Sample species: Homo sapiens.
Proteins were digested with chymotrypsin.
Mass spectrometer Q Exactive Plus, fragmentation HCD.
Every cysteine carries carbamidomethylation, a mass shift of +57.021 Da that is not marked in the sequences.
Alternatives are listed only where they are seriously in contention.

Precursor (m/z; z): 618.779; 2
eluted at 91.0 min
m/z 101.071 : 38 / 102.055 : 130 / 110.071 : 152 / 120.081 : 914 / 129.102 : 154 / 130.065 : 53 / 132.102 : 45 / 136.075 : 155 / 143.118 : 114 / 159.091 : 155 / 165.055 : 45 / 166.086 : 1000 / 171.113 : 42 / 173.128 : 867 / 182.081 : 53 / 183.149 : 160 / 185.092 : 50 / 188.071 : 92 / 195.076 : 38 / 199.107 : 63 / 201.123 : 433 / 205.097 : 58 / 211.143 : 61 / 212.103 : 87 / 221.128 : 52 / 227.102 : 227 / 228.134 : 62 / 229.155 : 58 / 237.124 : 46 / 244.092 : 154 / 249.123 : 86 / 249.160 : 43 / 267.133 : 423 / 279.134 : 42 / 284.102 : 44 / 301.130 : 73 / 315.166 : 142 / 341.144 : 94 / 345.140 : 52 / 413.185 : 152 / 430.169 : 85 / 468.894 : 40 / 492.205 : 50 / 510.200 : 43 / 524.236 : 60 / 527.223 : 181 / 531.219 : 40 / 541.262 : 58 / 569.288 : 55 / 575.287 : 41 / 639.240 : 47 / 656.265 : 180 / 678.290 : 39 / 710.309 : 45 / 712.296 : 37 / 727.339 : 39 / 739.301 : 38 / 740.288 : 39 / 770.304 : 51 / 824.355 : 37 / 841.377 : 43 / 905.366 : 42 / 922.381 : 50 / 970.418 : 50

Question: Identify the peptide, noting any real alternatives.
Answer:
1) SLNPEWNETF (99%)

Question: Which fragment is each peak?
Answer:
ion	m/z
Imm-E	102.055
Imm-F	120.081
Imm-W	159.091
y1	166.086
a2	173.128
internal-PE-CO	199.107
b2	201.123
internal-NP	212.103
internal-PE	227.102
internal-LN	228.134
internal-NE	244.092
y2-H2O	249.123
y2	267.133
internal-WN	301.130
b3	315.166
internal-NPE	341.144
internal-NET	345.140
internal-EWN	430.169
y4-H2O	492.205
b5-NH3	524.236
internal-NPEW	527.223
internal-WNET	531.219
b5	541.262
internal-PEWNE	656.265
y5-H2O	678.290
b6-NH3	710.309
b6	727.339
b7-NH3	824.355
b7	841.377
y7-NH3	905.366
b8	970.418

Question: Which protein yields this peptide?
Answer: Protein kinase C beta type (PRKCB, P05771), residues 218 to 227.

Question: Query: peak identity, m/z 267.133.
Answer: What appears at m/z 267.133 is y2, namely the last 2 residues (TF), charge 1+.

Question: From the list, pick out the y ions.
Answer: y1 and y2.